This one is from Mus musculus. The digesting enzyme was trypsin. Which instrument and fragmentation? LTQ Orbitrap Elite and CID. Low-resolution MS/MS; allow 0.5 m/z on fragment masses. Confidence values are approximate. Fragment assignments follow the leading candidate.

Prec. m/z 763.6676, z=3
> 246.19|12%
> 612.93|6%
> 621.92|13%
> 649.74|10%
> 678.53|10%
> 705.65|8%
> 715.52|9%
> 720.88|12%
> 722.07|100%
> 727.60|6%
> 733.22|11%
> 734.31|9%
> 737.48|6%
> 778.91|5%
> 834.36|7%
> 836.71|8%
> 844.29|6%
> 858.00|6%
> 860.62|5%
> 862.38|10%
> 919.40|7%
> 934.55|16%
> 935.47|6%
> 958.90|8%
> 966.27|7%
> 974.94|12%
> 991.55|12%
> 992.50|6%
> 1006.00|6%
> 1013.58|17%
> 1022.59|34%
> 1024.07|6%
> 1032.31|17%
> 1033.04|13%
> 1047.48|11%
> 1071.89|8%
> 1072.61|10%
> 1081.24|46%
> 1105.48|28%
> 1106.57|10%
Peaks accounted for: 246.19 -> y2 | 733.22 -> y6 | 862.38 -> y7 | 991.55 -> y8 | 1105.48 -> y9 | 621.92 -> y10²⁺ | 678.53 -> y11²⁺ | 858.00 -> y14²⁺ | 974.94 -> y16²⁺ | 1032.31 -> y17²⁺ | 1081.24 -> y18²⁺ | 934.55 -> b8 | 1047.48 -> b9 | 649.74 -> b11²⁺ | 778.91 -> b13²⁺ | 1022.59 -> b17²⁺ | 844.29 -> y7-H2O | 612.93 -> y10-H2O²⁺ | 1071.89 -> y18-H2O²⁺ | 834.36 -> b14-H2O²⁺ | 1013.58 -> b17-H2O²⁺ | 935.47 -> b8 isotope | 992.50 -> y8 isotope | 1106.57 -> y9 isotope
Possible peptides:
#1 KPDAYTEQ[Deamidated]LHNEEENEDAR (very likely, 95%)
Formula: C94H141N27O40; Matched intensity: 59%; Cleavages seen: 11 of 18; From protein: Proton-transporting V-type ATPase complex assembly regulator TMEM9 (Tmem9, Q9CR23); Residues: 118-136; Species: Mus musculus; Observed mass: 2287.981 Da; Order taken from the database: A4-Y5, T6-Q8, E14-D17, A18-R19